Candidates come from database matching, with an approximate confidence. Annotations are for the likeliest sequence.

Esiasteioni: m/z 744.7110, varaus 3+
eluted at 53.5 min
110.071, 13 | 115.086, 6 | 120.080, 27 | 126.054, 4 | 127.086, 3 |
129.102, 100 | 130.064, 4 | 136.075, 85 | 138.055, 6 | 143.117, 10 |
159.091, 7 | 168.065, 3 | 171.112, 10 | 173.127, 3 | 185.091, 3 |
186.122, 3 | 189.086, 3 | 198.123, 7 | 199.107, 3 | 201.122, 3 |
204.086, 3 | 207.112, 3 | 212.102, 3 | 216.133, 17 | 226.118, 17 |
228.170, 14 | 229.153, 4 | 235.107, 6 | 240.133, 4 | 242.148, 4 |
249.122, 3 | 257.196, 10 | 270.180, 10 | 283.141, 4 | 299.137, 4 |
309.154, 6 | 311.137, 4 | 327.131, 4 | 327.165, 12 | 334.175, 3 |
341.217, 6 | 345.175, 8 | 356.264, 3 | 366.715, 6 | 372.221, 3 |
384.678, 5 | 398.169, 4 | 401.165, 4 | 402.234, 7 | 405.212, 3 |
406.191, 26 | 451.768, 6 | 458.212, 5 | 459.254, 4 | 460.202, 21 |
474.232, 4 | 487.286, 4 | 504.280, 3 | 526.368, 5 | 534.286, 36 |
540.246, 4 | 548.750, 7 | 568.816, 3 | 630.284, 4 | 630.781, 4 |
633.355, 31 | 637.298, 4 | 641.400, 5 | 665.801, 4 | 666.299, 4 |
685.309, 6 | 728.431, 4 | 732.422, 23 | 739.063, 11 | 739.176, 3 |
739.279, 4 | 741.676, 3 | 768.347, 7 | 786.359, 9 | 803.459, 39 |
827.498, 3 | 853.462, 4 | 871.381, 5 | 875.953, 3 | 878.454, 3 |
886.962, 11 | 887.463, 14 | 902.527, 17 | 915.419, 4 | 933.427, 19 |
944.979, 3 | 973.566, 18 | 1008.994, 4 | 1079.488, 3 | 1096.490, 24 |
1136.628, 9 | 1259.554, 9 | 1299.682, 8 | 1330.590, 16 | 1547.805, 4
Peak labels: y4 at 406.191, y5 +K at 534.286, y6 +V at 633.355, y7 +V at 732.422, y7++ at 366.715, y8 +A at 803.459, y8++ at 402.234, y9 +V at 902.527, y9++ at 451.768, y10 +A at 973.566, y10++ at 487.286, y11 +Y at 1136.628, y11++ at 568.816, y12 +Y at 1299.682, y14 +TF at 1547.805, y16++ +PQ at 886.962, y18++ +ED at 1008.994, b2 +SK at 216.133, b3 +E at 345.175, b4 +D at 460.202, b6 +PQ at 685.309, b7 +T at 786.359, b8 +F at 933.427, b9 +Y at 1096.490, b9++ at 548.750, b10 +Y at 1259.554, b10++ at 630.284, b11 +A at 1330.590, b11++ at 665.801, y16-NH3++ at 878.454, b2-H2O at 198.123, b2-NH3 at 199.107, b3-H2O at 327.165, b7-H2O at 768.347, b7-H2O++ at 384.678, b8-H2O at 915.419, b8-H2O++ at 458.212, AV-CO internal at 143.117, AV internal at 171.112, YA-CO internal at 207.112, PQ internal at 226.118, VK internal at 228.170, YA internal at 235.107, AVA internal at 242.148, TF internal at 249.122, KK internal at 257.196, VAV internal at 270.180, FY-CO internal at 283.141, YY-CO internal at 299.137, FY internal at 311.137, YY internal at 327.131, YAV internal at 334.175, AVAV internal at 341.217, VKK internal at 356.264, KKD internal at 372.221, YYA internal at 398.169, YAVA internal at 405.212, KKDS internal at 459.254, PQTF internal at 474.232, QTFY internal at 540.246, PQTFY internal at 637.298, immonium F at 120.080, immonium Y at 136.075, b10++ 13C at 630.781, b11++ 13C at 666.299, y16++ 13C at 887.463
Plausible peptides:
1. SKEDPQTFYYAVAVVKKDSG [99%]
Mods: none
Mass error: +0.1 ppm
Explained intensity: 74%
Taxon: Homo sapiens

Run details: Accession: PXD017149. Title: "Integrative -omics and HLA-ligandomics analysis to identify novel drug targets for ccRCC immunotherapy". Source organism: Homo sapiens. The sample: material: tumor tissue; clinical group: clear cell renal cell carcinoma; extract: HLA class II peptides (Tü39 and L243 immunoprecipitation). Proteolytic digestion was not part of the sample preparation. Spectra were acquired by HCD fragmentation; the instrument was LTQ Orbitrap.